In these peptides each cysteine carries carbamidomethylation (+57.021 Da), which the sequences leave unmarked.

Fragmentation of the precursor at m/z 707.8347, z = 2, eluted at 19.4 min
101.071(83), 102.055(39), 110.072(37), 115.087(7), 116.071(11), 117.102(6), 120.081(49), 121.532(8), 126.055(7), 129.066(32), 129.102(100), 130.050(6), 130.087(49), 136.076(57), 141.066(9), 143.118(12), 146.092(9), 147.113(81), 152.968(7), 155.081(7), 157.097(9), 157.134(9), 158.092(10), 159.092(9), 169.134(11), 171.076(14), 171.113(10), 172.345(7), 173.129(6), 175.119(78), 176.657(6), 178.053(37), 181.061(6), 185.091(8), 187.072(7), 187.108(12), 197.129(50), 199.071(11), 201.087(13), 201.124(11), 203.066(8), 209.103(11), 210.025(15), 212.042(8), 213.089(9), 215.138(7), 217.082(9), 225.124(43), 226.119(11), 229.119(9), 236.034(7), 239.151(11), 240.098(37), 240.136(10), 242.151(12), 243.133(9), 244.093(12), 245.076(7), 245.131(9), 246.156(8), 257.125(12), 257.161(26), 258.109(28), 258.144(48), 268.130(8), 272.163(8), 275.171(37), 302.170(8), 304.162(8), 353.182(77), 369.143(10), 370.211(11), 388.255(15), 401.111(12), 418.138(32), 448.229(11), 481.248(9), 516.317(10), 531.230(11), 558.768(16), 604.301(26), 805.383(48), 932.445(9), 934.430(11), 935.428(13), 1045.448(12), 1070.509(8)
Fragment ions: {"147.11": "y1+", "275.17": "y2+", "388.26": "y3+", "516.32": "y4+", "805.38": "y6+", "934.43": "y7+", "225.12": "b2+", "353.18": "b3+", "129.10": "y1-H2O+", "130.09": "y1-NH3+", "257.16": "y2-H2O+", "258.14": "y2-NH3+", "197.13": "a2+", "370.21": "internal-LQQ", "418.14": "internal-QEC", "101.07": "imm(Q)", "102.06": "imm(E)", "935.43": "y7+ 13C"}
Possible identities: {"(pyro)-QLQQECEQLQK": "99%"}
Modified residues: cyclisation to pyroglutamate on the N-terminus; Formula: C58H95N17O22S; Monoisotopic mass: 1413.6558 Da; Intensity explained: 45%; Organism: Homo sapiens; Precursor neutral mass: 1413.655 Da; Residues the ladder does not order: Q1-L2, C6-E7

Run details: Organism of origin: Homo sapiens. Sample details: run type: fraction series; material: post-mortem brain tissue; clinical group: dementia; fraction: ERLIC fraction 12. Enzyme used for proteolysis: trypsin. The data were collected using HCD fragmentation.